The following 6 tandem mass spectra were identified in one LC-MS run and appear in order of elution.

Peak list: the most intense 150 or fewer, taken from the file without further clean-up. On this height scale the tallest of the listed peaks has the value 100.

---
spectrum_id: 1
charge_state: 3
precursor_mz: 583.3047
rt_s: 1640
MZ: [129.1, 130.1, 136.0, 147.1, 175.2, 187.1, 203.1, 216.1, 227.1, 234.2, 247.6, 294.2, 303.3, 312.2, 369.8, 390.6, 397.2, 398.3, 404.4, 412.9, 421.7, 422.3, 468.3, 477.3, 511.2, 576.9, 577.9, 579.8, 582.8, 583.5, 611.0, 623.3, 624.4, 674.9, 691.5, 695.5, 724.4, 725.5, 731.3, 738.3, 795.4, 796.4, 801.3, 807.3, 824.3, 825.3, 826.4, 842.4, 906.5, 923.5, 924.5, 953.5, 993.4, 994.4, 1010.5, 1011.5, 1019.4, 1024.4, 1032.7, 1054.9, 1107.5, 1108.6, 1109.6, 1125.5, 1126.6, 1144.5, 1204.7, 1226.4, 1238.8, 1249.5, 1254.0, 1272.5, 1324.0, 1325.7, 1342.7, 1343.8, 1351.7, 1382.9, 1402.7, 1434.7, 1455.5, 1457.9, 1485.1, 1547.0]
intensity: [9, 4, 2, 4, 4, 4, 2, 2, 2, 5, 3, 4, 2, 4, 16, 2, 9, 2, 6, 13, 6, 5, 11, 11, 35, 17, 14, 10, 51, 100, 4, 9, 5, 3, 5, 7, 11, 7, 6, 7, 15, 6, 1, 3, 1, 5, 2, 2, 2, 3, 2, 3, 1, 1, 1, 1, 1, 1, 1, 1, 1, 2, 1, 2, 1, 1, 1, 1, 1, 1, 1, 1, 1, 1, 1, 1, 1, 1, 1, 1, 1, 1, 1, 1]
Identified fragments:
y1: 147.1
y2: 234.2
y3: 397.2
y5: 623.3
y6: 724.4
y7: 795.4
y8: 923.5
y9: 1010.5
b2: 294.2
b4++: 247.6
b6: 738.3
b6++: 369.8
b7: 825.3
b7++: 412.9
b8: 953.5
b8++: 477.3
b9: 1024.4
b12: 1351.7
b14++: 801.3
y2-H2O: 216.1
y8-NH3: 906.5
y9-NH3: 993.4
b7-H2O: 807.3
b7-H2O++: 404.4
b8-H2O++: 468.3
b11-H2O++: 611.0
a1 or y1-H2O: 129.1
prec-H2O+++: 576.9
imm(Y): 136.0
y3 isotope: 398.3
y5 isotope: 624.4
b7 isotope: 826.4
y8 isotope: 924.5
Proposed peptide: RHLSEDSQATLLYSK
Reliability: 99%
Runners-up: -
Precursor error: +1.3 ppm | Bond coverage: 10 of 14 | Observed mass: 1746.892 Da

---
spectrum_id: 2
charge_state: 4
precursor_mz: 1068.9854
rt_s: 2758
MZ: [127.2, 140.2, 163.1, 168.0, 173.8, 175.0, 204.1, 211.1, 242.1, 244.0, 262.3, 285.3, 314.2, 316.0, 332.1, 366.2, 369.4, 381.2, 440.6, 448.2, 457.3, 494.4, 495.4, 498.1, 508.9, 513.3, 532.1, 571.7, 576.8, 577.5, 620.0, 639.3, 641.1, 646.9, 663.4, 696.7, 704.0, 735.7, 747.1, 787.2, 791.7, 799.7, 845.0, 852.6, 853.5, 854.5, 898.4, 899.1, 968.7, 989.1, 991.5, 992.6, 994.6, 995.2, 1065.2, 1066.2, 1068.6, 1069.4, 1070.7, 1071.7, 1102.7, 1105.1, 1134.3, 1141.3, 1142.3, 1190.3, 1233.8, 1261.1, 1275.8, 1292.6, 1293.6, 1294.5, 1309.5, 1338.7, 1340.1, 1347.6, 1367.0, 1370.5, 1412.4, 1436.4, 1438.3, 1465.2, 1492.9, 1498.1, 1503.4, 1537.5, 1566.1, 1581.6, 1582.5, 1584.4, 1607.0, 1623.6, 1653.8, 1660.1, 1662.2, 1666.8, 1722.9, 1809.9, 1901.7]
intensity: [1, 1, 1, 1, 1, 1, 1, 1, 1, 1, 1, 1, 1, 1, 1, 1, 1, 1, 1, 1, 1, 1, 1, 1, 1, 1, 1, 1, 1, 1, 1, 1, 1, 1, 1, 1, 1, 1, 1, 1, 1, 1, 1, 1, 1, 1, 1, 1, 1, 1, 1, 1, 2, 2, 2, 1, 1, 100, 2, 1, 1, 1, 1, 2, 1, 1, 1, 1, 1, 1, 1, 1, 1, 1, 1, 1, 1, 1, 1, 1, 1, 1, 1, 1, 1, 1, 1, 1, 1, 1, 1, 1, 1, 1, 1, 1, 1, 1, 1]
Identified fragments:
y4: 448.2
y12: 1292.6
y12++: 646.9
y20++: 1105.1
y30+++: 1102.7
y31+++: 1141.3
b4: 494.4
b7: 853.5
b26+++: 994.6
b37+++: 1367.0
b4 isotope: 495.4
b7 isotope: 854.5
y12 isotope: 1293.6
Proposed peptide: SLHRPFDDREAQELGSPEDRLQDSSDPDTGSEEEVSSR
Reliability: 90%
Runners-up: -
Precursor error: +1.2 ppm | Bond coverage: 7 of 37 | Observed mass: 4271.912 Da

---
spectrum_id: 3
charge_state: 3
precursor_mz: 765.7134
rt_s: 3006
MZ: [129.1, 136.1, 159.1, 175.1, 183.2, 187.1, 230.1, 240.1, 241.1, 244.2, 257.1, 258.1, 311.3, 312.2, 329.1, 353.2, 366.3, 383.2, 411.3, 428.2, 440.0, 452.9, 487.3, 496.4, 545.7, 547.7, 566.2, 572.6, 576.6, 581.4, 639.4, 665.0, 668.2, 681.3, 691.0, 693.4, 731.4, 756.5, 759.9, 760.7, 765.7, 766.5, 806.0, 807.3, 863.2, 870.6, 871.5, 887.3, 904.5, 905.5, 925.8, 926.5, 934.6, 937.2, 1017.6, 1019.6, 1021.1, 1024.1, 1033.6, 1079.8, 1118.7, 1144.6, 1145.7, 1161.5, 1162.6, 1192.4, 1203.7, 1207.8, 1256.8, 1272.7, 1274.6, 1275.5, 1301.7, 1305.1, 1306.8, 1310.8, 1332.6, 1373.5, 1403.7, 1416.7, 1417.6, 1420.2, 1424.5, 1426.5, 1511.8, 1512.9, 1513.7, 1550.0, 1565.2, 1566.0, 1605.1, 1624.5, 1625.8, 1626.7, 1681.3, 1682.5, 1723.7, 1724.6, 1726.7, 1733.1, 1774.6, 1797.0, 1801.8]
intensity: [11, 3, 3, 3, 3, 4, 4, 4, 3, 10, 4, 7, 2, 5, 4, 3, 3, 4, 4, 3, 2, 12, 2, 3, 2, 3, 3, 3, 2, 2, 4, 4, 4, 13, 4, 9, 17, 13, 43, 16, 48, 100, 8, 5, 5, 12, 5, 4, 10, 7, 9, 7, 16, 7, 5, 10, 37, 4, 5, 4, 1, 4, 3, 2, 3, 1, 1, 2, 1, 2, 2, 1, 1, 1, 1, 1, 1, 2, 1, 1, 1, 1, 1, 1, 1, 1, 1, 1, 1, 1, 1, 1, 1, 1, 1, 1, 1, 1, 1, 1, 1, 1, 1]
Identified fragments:
y2: 244.2
y9: 904.5
y9++: 452.9
y10: 1033.6
y11: 1162.6
y12++: 639.4
y14: 1511.8
y14++: 756.5
y15++: 806.0
y17++: 934.6
y19++: 1019.6
b2: 258.1
b3: 329.1
b4: 428.2
y1-H2O: 129.1
y4-NH3: 383.2
y11-H2O: 1144.6
b2-H2O: 240.1
b3-NH3: 312.2
b4-NH3: 411.3
b6-NH3: 668.2
b12-H2O: 1373.5
b19-H2O++: 1017.6
a2: 230.1
y16++ or b16++: 870.6
y17-H2O++ or y17-NH3++: 925.8
prec-H2O+++: 759.9
y9 isotope: 905.5
y11-H2O isotope: 1145.7
y14 isotope: 1512.9
Proposed peptide: QEAVQEVSFDEEPGPPRGVPK
Reliability: 99%
Runners-up: -
Precursor error: +0.2 ppm | Bond coverage: 10 of 20 | Observed mass: 2294.118 Da

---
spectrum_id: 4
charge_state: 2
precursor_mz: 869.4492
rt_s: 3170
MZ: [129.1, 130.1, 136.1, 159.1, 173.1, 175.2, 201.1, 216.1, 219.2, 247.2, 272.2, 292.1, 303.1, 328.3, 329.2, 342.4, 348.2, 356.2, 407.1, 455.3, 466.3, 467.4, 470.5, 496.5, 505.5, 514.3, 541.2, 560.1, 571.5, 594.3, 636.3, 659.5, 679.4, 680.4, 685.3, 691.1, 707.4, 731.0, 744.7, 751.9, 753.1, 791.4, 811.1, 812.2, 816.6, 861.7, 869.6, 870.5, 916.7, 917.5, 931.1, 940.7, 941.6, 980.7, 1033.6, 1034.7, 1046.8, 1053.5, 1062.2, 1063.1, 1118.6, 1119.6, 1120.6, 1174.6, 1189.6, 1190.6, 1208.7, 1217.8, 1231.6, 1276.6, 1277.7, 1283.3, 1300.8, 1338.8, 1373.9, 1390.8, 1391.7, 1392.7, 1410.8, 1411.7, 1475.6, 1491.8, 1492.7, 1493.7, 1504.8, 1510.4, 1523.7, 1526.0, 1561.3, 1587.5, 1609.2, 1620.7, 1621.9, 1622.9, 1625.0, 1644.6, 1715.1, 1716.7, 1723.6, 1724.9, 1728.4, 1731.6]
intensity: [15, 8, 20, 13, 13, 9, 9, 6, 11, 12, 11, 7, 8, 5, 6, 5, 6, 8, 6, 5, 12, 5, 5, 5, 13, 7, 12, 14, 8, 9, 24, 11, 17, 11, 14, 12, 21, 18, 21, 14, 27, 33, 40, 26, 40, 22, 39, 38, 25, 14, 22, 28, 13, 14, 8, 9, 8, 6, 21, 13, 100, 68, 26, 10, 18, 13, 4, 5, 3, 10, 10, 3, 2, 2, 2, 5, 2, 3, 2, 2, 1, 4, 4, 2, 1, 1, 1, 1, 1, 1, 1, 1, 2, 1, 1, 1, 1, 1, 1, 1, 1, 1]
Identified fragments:
y1: 175.2
y2: 303.1
y3: 466.3
y4: 594.3
y5: 707.4
y9: 1118.6
y9++: 560.1
y10: 1189.6
y11: 1276.6
y12: 1390.8
y13: 1491.8
b2: 247.2
b3: 348.2
y14-H2O++: 811.1
a2: 219.2
imm(Y): 136.1
y9 isotope: 1119.6
y10 isotope: 1190.6
y11 isotope: 1277.7
y12 isotope: 1391.7
y13 isotope: 1492.7
Proposed peptide: VFTNSAPNTVLQYQR
Reliability: 99%
Runners-up: -
Precursor error: -0.4 ppm | Bond coverage: 10 of 14 | Observed mass: 1736.884 Da

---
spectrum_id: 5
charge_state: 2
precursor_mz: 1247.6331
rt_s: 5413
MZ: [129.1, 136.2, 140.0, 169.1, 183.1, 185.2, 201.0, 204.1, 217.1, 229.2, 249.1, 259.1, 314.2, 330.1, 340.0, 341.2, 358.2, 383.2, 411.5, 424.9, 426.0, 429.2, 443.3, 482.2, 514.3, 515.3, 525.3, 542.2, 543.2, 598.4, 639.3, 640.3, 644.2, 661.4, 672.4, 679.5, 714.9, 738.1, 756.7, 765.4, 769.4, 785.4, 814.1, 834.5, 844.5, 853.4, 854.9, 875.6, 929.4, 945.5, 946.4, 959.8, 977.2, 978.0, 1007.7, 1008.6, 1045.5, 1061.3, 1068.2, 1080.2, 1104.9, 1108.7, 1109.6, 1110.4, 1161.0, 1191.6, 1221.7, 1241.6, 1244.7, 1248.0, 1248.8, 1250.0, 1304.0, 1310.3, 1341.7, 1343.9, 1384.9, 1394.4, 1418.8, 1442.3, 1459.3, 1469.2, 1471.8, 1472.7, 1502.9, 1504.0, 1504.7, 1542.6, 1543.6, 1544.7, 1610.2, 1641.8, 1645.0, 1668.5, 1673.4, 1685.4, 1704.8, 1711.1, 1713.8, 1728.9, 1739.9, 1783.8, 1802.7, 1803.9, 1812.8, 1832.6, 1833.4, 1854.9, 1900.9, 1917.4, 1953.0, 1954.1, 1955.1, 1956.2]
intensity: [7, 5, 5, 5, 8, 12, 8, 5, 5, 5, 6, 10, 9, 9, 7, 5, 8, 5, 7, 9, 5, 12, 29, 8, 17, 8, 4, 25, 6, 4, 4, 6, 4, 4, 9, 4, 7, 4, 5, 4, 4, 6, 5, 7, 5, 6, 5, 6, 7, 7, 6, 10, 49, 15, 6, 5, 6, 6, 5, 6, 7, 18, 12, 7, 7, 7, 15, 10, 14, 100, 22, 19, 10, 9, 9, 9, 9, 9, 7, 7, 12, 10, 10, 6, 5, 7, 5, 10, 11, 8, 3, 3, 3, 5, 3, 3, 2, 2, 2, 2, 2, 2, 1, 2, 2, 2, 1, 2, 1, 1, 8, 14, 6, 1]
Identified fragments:
y4: 525.3
y5: 672.4
y7: 844.5
y8: 945.5
y9: 1108.7
y10: 1221.7
y11: 1384.9
y12: 1471.8
y13: 1542.6
y14: 1641.8
y17: 1953.0
y17++: 977.2
b2: 185.2
b3: 314.2
b4: 443.3
b5: 542.2
b6: 639.3
b8: 853.4
y1-H2O: 129.1
y6-H2O: 769.4
y15-NH3: 1739.9
a5: 514.3
imm(Y): 136.2
b5 isotope: 543.2
y9 isotope: 1109.6
y12 isotope: 1472.7
y13 isotope: 1543.6
Proposed peptide: LAEEVPVDVASYLYTGDFHQLK
Reliability: 99%
Runners-up: -
Precursor error: +3.6 ppm | Bond coverage: 15 of 21 | Observed mass: 2493.252 Da

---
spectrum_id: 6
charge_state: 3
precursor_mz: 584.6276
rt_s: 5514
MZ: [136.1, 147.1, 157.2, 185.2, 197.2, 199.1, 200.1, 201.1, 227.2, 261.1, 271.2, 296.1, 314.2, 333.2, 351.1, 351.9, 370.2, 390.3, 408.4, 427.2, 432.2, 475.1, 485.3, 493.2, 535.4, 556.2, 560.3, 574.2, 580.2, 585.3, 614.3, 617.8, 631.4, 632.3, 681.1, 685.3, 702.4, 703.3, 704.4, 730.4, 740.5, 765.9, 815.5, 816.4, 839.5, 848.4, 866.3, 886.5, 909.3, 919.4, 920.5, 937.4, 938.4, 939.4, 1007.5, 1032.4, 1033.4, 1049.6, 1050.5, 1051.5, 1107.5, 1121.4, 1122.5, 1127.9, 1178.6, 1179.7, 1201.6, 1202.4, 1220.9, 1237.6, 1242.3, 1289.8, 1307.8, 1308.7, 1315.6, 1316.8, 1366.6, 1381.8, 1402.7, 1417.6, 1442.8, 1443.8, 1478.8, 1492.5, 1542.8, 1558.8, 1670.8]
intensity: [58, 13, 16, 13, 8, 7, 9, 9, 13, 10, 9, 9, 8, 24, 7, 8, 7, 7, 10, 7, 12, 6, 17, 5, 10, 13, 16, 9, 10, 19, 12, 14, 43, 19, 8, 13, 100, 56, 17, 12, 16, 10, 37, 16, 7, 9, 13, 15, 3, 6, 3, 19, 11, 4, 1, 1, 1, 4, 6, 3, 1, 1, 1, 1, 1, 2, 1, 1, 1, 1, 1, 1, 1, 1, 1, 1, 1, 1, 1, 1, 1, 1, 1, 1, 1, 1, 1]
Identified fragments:
y1: 147.1
y2: 333.2
y3: 432.2
y4: 560.3
y5: 631.4
y6: 702.4
y6++: 351.9
y7: 815.5
y7++: 408.4
y8: 886.5
y9: 1049.6
b3: 314.2
b5: 574.2
b7: 866.3
b8: 937.4
b9: 1050.5
y5-NH3: 614.3
b3-H2O: 296.1
b4-H2O: 427.2
b5-H2O: 556.2
b6-H2O: 685.3
b7-H2O: 848.4
b8-H2O: 919.4
imm(Y): 136.1
y5 isotope: 632.3
y7 isotope: 816.4
b8-H2O isotope: 920.5
b8 isotope: 938.4
b9 isotope: 1051.5
Proposed peptide: EALMEEYAIAAQVWK
Reliability: 99%
Runners-up: -
Precursor error: +0.5 ppm | Bond coverage: 11 of 14 | Observed mass: 1750.861 Da

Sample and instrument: The sample derives from Mus musculus. Conditions of this sample: strain: Swiss; material: brain synaptic membrane fraction; time: postnatal day 15; extract: immunoprecipitation, on-bead tryptic digest. The protein sample was treated with trypsin for digestion. Spectra from Orbitrap Fusion Lumos, fragmentation method HCD. MS2 resolution: low (0.5 m/z tolerance).